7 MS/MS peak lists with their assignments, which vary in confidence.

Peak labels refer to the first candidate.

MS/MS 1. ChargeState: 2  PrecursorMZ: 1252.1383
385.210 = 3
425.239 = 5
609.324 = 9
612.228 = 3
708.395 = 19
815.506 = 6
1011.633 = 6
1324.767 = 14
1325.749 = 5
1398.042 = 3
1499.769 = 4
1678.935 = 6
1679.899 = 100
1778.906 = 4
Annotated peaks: b4-H3PO4+ 385.21, b5+ 612.23, y7+ 815.51, y9+ 1011.63, y12+ 1324.77, y15+ 1679.90
Candidate peptides:
- TTS[Phospho]LELVPEEPSEPVPPLIVDR[Label:13C(6)] (40%)
- TT[Phospho]SLELVPEEPSEPVPPLIVDR[Label:13C(6)] (30%)
- T[Phospho]TSLELVPEEPSEPVPPLIVDR[Label:13C(6)] (25%)
Protein match: ATPase family AAA domain-containing protein 2B (ATAD2B, Q9ULI0)

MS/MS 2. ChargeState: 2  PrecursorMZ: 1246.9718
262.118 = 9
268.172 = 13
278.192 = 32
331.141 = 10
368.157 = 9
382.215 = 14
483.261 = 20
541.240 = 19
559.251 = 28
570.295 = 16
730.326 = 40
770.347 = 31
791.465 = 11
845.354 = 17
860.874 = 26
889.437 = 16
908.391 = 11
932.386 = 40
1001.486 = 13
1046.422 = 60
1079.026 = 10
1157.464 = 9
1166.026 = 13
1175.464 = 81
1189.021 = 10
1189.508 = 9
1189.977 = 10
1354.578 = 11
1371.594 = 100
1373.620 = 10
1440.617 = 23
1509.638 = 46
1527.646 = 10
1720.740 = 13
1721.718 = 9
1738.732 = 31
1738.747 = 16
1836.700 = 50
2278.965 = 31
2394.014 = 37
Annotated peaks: int(FN) 262.12, y2+ 268.17, y3+ 382.22, y4+ 483.26, b5-H3PO4+ 559.25, y5+ 570.30, y6+ 730.33, b8-H3PO4+ 770.35, y7+ 845.35, y8+ 932.39, y9+ 1046.42, y10-H2O+ 1157.46, y10+ 1175.46, y12-NH3+ 1354.58, y12+ 1371.59, y13-H3PO4+ 1440.62, y14-H3PO4+ 1527.65, y17-H3PO4+ 1738.75
Candidate peptides:
- LDFNS[Phospho]PGGSS[Phospho]PVENSDC[Carbamidomethyl]STNSR[Label:13C(6)] (98%)
Chemical formula: C86[13C]6H145N29O46P2S; Bonds covered: 10 of 21; Protein match: Little elongation complex subunit 1 (ICE1, Q9Y2F5); Order not fixed by the main ion series: L1-S10, P11-V12, S21-R22

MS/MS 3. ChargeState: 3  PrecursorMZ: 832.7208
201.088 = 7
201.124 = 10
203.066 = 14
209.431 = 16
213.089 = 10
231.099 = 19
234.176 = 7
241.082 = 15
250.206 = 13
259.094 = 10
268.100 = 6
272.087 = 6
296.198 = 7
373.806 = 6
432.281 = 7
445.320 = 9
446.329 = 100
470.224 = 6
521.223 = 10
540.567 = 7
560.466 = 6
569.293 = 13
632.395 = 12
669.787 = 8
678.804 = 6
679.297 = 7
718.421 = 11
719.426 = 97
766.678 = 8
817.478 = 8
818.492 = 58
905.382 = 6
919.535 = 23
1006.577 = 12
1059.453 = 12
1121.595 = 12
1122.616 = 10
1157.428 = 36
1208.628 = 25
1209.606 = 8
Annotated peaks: int(LS) 201.12, int(SD) 203.07, int(DP) 213.09, a2+ 231.10, int(TK[Label:2H(4)]) 234.18, b2-H2O+ 241.08, y2+ 250.21, b2+ 259.09, int(PVV) 296.20, y4+ 446.33, y6+ 632.40, y7+ 719.43, y8+ 818.49, y9+ 919.54, y10+ 1006.58, y11+ 1121.60, b10-H2O+ 1157.43, y12+ 1208.63
Candidate peptides:
- EEETK[Label:2H(4)]TS[Phospho]NGDLSDSTVSADPVVK[Label:2H(4)] (40%)
- EEET[Phospho]K[Label:2H(4)]TSNGDLSDSTVSADPVVK[Label:2H(4)] (25%)
- EEETK[Label:2H(4)]T[Phospho]SNGDLSDSTVSADPVVK[Label:2H(4)] (25%)
Protein match: WASH complex subunit 4 (WASHC4, Q2M389)

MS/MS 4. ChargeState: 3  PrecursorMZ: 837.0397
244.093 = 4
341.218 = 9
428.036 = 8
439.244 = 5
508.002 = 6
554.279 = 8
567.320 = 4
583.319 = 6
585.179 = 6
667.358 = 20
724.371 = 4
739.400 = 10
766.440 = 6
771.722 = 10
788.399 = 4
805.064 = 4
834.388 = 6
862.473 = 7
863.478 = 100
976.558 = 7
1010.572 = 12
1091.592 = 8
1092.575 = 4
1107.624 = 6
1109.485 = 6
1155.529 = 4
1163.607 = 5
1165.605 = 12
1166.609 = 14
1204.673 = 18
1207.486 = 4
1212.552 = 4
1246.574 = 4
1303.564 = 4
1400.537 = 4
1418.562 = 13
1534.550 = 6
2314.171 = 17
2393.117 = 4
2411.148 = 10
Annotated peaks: b2+ 244.09, y4+ 439.24, y5+ 554.28, y6+ 667.36, y7+ 766.44, y8+ 863.48, y9+ 976.56, y10+ 1091.59, b13-H2O+ 1400.54, b13+ 1418.56
Candidate peptides:
- NEK[Label:2H(4)]NGTGQSS[Phospho]DSEDLPVLDNSSK[Label:2H(4)] (30%)
- NEK[Label:2H(4)]NGTGQS[Phospho]SDSEDLPVLDNSSK[Label:2H(4)] (25%)
- NEK[Label:2H(4)]NGT[Phospho]GQSSDSEDLPVLDNSSK[Label:2H(4)] (15%)
- NEK[Label:2H(4)]NGTGQSSDS[Phospho]EDLPVLDNSSK[Label:2H(4)] (15%)
Protein match: AT-rich interactive domain-containing protein 4A (ARID4A, P29374)

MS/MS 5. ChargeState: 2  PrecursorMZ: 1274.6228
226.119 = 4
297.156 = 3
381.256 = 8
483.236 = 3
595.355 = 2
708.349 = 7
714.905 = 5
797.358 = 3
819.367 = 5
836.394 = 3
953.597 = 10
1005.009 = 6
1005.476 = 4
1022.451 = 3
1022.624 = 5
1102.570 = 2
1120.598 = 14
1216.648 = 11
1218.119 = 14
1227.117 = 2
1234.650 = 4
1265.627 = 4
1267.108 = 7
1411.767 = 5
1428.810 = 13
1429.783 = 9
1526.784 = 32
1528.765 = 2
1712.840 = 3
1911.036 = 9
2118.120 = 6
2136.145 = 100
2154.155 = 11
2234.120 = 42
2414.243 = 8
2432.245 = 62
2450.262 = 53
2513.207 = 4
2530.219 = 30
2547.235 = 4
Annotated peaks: int(PQ) 226.12, int(PQA) 297.16, y3+ 381.26, int(PQAW) 483.24, y5+ 595.36, int(PQPQAW) 708.35, y13-H3PO4++ 714.91, b8-NH3+ 819.37, b8+ 836.39, y8+ 953.60, y17++ 1005.01, y9-H3PO4+ 1022.62, y9+ 1120.60, precursor-H2O++ 1265.63, y13-H3PO4+ 1428.81, y13+ 1526.78, y17-H3PO4+ 1911.04, y19-H3PO4+ 2136.15, y19+ 2234.12
Candidate peptides:
- QADPQPQAWPPPDS[Phospho]PVR[Label:13C(6)]VDTVR[Label:13C(6)] (90%)
Chemical formula: C96[13C]12H167N32O37P; Bonds covered: 8 of 21; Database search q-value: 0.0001; Protein match: KN motif and ankyrin repeat domain-containing protein 2 (KANK2, Q63ZY3); Order not fixed by the main ion series: Q1-D3, P4-Q5, P6-A8, P10-D13, P15-R17, V18-D19, T20-R22

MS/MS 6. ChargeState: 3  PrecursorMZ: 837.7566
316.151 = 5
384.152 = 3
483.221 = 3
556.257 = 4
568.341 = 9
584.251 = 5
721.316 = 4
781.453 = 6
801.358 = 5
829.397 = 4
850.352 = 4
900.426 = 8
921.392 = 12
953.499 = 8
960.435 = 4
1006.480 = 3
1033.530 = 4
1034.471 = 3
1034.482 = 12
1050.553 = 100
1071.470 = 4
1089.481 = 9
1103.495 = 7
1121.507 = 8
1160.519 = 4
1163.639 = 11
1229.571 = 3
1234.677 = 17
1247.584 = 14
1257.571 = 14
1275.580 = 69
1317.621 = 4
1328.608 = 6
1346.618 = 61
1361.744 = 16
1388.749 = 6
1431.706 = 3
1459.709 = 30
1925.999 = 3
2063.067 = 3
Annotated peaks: nothing assigned
Candidate peptides: unassigned

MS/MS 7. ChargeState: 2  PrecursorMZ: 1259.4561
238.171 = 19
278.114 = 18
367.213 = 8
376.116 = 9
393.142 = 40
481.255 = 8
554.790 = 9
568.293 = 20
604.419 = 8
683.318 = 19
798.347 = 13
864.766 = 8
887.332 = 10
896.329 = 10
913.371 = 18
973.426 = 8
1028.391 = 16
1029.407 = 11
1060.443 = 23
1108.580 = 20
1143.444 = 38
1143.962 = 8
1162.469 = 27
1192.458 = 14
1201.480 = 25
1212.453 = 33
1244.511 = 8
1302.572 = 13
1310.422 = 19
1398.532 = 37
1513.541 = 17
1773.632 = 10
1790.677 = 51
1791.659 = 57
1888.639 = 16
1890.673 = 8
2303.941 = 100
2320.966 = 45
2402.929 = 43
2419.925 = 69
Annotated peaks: y2+ 238.17, y3+ 367.21, y9+ 1060.44, y11+ 1302.57
Candidate peptides:
- K[Label:2H(4)]DEC[Carbamidomethyl]S[Phospho]SET[Phospho]DLESSC[Carbamidomethyl]EETESK[Label:2H(4)] (30%)
- K[Label:2H(4)]DEC[Carbamidomethyl]S[Phospho]S[Phospho]ETDLESSC[Carbamidomethyl]EETESK[Label:2H(4)] (30%)
- K[Label:2H(4)]DEC[Carbamidomethyl]SS[Phospho]ET[Phospho]DLESSC[Carbamidomethyl]EETESK[Label:2H(4)] (25%)
Protein match: Zinc finger protein Rlf (RLF, Q13129)

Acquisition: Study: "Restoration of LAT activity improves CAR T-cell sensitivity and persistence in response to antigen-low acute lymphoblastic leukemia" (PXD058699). The biological source of the sample is Homo sapiens. The study asks why CD22BBz CAR T-cells respond poorly to antigen-low leukemia, using SILAC phosphoproteomics. CD22BBz CAR Jurkat cells were co-incubated for 15 minutes with NALM6 cells expressing wild-type or low CD22. Heavy and light CAR-Jurkat cells were mixed per replicate, with label-flip in two of four replicates. Digestion protease: trypsin. The data come from Q Exactive HF-X. Fragment m/z values are singly charged equivalents where a charge could be assigned, and as recorded otherwise.